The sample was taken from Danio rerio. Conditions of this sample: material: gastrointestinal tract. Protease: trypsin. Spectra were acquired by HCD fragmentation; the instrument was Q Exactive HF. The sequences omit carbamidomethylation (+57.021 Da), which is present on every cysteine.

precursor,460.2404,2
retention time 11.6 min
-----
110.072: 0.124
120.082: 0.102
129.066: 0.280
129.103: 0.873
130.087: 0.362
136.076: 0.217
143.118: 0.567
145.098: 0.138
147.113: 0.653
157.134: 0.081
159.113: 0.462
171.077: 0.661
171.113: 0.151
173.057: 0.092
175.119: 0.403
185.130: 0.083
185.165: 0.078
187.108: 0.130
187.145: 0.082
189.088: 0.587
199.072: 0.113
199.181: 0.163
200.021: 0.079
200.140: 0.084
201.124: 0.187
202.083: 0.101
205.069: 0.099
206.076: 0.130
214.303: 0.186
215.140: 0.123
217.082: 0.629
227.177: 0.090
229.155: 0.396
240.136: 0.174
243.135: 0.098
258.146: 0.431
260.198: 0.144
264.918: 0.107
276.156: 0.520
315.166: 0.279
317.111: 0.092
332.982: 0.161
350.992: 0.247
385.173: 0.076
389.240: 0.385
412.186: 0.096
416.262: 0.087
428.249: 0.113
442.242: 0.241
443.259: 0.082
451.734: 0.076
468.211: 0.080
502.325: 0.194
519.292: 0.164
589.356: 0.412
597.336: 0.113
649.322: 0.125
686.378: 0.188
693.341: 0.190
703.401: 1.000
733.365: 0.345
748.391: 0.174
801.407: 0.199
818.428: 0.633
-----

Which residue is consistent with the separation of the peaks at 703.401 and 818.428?
Gap of 115.027 observed, consistent with residue mass 115.027 for aspartate (D).

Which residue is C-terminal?
Lysine (K).

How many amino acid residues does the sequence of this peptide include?
Number of residues: 8.

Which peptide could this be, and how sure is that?
1. TDNSLIEK 99%

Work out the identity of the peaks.
129.103 -> y1-H2O, 130.087 -> y1-NH3, 147.113 -> y1, 189.088 -> a2, 199.072 -> b2-H2O, 199.181 -> int(LI-CO), 201.124 -> int(SL), 202.083 -> int(NS), 215.140 -> int(IE-CO), 217.082 -> b2, 227.177 -> int(LI), 243.135 -> int(IE), 258.146 -> y2-H2O, 276.156 -> y2, 315.166 -> int(NSL), 317.111 -> int(DNS), 389.240 -> y3, 428.249 -> int(NSLI), 502.325 -> y4, 589.356 -> y5, 686.378 -> y6-NH3, 703.401 -> y6, 801.407 -> y7-NH3, 818.428 -> y7

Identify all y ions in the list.
y1, y2, y3, y4, y5, y6 and y7.

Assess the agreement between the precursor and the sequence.
The calculated m/z is 460.2402, so the error is +0.5 ppm.